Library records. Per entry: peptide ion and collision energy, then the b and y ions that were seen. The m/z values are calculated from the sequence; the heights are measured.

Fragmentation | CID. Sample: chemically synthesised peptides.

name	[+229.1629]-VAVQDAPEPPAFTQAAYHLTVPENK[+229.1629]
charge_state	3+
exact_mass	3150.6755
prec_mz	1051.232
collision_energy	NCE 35
329.239/3 (b1),
376.276/12 (y1),
400.276/6 (b2),
458.769/1 (y6²⁺),
490.319/11 (y2),
499.344/7 (b3),
515.311/3 (y7²⁺),
583.840/2 (y8²⁺),
619.361/3 (y3),
627.403/6 (b4),
665.372/3 (y9²⁺),
700.890/3 (y10²⁺),
716.414/100 (y4),
736.409/5 (y11²⁺),
742.430/47 (b5),
800.438/5 (y12²⁺),
813.467/34 (b6),
815.482/19 (y5),
850.962/5 (y13²⁺),
910.520/5 (b7),
916.530/42 (y6),
924.496/5 (y14²⁺),
960.015/8 (y15²⁺),
1008.541/15 (y16²⁺),
1029.614/62 (y7),
1039.562/26 (b8),
1057.068/9 (y17²⁺),
1062.042/19 (b18²⁺),
1118.584/31 (b19²⁺),
1121.589/4 (y18²⁺),
1136.615/6 (b9),
1166.673/18 (y8),
1169.107/11 (b20²⁺),
1170.115/30 (y19²⁺),
1205.634/33 (y20²⁺),
1218.642/24 (b21²⁺),
1233.668/2 (b10),
1263.147/6 (y21²⁺),
1304.705/7 (b11),
1327.177/4 (y22²⁺),
1329.736/12 (y9),
1331.689/7 (b23²⁺),
1376.711/4 (y23²⁺),
1388.711/5 (b24²⁺),
1400.774/6 (y10),
1412.229/4 (y24²⁺),
1451.773/5 (b12),
1471.811/3 (y11),
1552.821/2 (b13),
1599.869/1 (y12),
1680.879/2 (b14),
1700.917/3 (y13),
1751.917/1 (b15),
1822.954/3 (b16),
1986.017/5 (b17)

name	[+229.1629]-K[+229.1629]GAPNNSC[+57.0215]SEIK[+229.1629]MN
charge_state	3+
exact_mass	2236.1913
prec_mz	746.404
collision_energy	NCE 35
294.218/3 (b1²⁺),
322.728/8 (b2²⁺),
358.247/21 (b3²⁺),
406.773/4 (b4²⁺),
432.247/1 (y5²⁺),
463.795/21 (b5²⁺),
520.816/44 (b6²⁺),
555.778/10 (y7²⁺),
564.332/25 (b7²⁺),
587.428/18 (b1),
599.294/23 (y8²⁺),
621.359/37 (y3),
644.450/62 (b2),
656.315/8 (y9²⁺),
687.864/37 (b9²⁺),
713.337/52 (y10²⁺),
715.487/68 (b3),
734.443/100 (y4),
752.385/25 (b10²⁺),
761.863/7 (y11²⁺),
797.382/3 (y12²⁺),
808.927/32 (b11²⁺),
812.539/3 (b4),
825.893/3 (y13²⁺),
863.486/11 (y5),
926.582/7 (b5),
950.518/24 (y6),
987.556/11 (b12²⁺),
1040.625/63 (b6),
1053.076/8 (b13²⁺),
1110.548/15 (y7),
1127.657/4 (b7),
1197.581/11 (y8),
1311.623/1 (y9),
1522.719/6 (y11)

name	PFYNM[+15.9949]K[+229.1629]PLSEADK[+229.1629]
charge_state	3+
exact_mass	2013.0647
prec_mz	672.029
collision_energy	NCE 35
245.128/7 (b2),
376.276/26 (y1),
408.192/3 (b3),
446.253/3 (y6²⁺),
491.303/12 (y2),
494.779/13 (y7²⁺),
513.768/49 (b6²⁺),
522.235/4 (b4),
562.340/24 (y3),
618.836/53 (b8²⁺),
662.352/100 (b9²⁺),
691.382/16 (y4),
726.873/12 (b10²⁺),
746.926/6 (y9²⁺),
762.392/12 (b11²⁺),
778.414/24 (y5),
803.947/21 (y10²⁺),
819.905/6 (b12²⁺),
885.479/22 (y11²⁺),
891.498/4 (y6),
959.013/3 (y12²⁺),
988.551/34 (y7),
1026.528/4 (b6)

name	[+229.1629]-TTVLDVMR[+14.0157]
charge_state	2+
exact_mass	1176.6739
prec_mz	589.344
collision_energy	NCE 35
189.135/9 (y1),
331.218/6 (b1),
419.243/78 (y3),
432.266/4 (b2),
531.334/8 (b3),
534.270/3 (y4),
644.418/6 (b4),
647.354/5 (y5),
746.423/4 (y6),
759.445/100 (b5),
847.471/12 (y7),
858.513/22 (b6),
989.554/18 (b7)

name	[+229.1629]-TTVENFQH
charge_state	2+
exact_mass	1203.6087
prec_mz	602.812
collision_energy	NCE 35
273.127/1 (y4²⁺),
284.135/12 (y2),
331.218/17 (b1),
431.204/19 (y3),
432.266/26 (b2),
437.706/3 (y7²⁺),
531.334/53 (b3),
545.247/31 (y4),
660.377/68 (b4),
674.289/6 (y5),
773.358/4 (y6),
774.419/94 (b5),
874.405/3 (y7),
921.488/53 (b6),
1049.547/100 (b7)